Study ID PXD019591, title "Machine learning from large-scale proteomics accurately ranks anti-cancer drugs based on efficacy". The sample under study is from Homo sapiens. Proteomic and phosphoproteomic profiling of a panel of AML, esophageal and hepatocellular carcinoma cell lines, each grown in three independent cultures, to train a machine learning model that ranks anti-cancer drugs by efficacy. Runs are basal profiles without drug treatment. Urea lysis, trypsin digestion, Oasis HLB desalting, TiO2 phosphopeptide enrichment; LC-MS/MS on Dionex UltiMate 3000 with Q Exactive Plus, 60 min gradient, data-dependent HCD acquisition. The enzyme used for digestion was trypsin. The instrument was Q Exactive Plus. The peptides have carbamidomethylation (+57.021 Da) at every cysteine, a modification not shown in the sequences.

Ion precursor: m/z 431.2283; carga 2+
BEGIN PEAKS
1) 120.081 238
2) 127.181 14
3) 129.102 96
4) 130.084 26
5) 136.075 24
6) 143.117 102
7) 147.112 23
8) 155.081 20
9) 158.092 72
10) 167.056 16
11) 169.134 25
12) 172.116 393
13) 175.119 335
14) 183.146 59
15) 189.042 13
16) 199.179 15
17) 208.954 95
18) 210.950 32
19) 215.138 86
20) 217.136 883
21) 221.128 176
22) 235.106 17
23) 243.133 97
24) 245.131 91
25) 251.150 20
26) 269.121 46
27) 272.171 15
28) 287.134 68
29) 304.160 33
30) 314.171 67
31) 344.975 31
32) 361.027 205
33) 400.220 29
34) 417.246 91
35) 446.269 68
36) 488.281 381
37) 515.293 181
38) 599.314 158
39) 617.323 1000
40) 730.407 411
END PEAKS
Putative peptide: MLEALER
Conf.: very strong
PTMs: none | Precursor mass error: -0.6 ppm | Matched intensity: 66% | Bond coverage: 6 of 6 | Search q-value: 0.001 | Neutral mass: 860.442 Da | Cleavage: one end was not made by the enzyme | Residues the ladder does not order: none
Fragment ions:
ion	m/z
y1-NH3	158.092
y1	175.119
internal LE-CO	215.138
a2	217.136
internal LE	243.133
b2	245.131
y2-NH3	287.134
y2	304.160
internal LEA	314.171
y3-NH3	400.220
y3	417.246
y4	488.281
y5-H2O	599.314
y5	617.323
y6	730.407